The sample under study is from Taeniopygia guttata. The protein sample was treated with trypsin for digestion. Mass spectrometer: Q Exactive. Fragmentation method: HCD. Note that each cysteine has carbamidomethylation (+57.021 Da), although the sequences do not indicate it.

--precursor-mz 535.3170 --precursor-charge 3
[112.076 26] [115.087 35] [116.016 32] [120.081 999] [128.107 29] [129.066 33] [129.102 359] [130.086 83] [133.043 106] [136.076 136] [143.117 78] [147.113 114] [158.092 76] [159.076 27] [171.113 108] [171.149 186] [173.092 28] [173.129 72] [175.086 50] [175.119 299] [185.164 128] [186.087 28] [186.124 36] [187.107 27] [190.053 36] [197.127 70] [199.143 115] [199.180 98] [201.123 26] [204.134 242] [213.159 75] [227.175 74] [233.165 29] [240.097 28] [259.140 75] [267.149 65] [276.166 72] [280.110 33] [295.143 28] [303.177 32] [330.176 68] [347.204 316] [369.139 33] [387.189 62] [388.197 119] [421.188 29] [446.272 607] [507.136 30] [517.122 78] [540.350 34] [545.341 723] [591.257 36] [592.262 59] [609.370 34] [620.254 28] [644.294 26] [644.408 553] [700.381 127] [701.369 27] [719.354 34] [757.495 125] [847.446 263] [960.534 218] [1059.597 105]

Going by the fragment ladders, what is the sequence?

Precursor (3+) at m/z 535.3170: neutral mass 1602.929 Da.

y fragments, read from the C-terminus, starting with one water and one proton (19.018):
y1 175.119: +156.101 = R
y2 276.166: +101.047 = T
y3 347.204: +71.038 = A
y4 446.272: +99.068 = V
y5 545.341: +99.069 = V
y6 644.408: +99.067 = V
y7 757.495: +113.087 = L/I
From the last y ion up to MH+: 846.44 = an unread stretch

b series, reading in from the N-terminus, initial value a proton (1.007):
b? 540.350: +539.343 = an unread stretch
b? 700.381: +160.031 = C(+57.02)
b? 847.446: +147.065 = F
b? 960.534: +113.088 = L/I
b? 1059.597: +99.063 = V

From these steps alone: <gap 539.343>CFLVVVATR. Leu and Ile weigh the same, so both are written L.

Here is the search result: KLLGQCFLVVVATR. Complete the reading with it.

539.343: KLLGQ, 539.343 by calculation
The whole peptide comes to 1602.928 Da, against 1602.929 measured.

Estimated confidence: confident, 99%
Fragment matches: y1 = 175.119, y2 = 276.166, y3 = 347.204, y4 = 446.272, y5 = 545.341, y6 = 644.408, y7 = 757.495, b5 = 540.350, b6 = 700.381, b7 = 847.446, b8 = 960.534, b9 = 1059.597, y1-NH3 = 158.092, y2-NH3 = 259.140, y3-NH3 = 330.176, int. LG-CO = 143.117, int. LG = 171.113, int. VV-CO = 171.149, int. AT = 173.092, int. LV-CO = 185.164, int. GQ = 186.087, int. VV = 199.143, int. LL-CO = 199.180, int. LV = 213.159, int. LL = 227.175, int. CFL = 421.188, Imm-F = 120.081, Imm-C(cam) = 133.043